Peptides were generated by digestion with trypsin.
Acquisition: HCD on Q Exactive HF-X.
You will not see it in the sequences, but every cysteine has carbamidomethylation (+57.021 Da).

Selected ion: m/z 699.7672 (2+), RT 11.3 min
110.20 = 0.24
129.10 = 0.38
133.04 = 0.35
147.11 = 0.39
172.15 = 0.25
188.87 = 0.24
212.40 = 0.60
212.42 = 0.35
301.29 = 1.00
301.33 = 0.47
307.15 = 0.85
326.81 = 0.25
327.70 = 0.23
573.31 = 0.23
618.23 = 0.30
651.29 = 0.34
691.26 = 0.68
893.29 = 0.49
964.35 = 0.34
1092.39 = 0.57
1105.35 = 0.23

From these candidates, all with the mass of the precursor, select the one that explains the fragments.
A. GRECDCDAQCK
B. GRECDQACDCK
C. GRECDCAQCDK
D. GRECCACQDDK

A. Matched b and y ions: 6 for A, 4 for B, 2 for C and 1 for D.

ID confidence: secure, 99%
Peak assignments: 147.11 y1, 307.15 y2, 618.23 b5, 893.29 b7, 964.35 b8, 1092.39 b9, 129.10 y1-H2O, 691.26 precursor-NH3(2+), 133.04 immonium C(cam)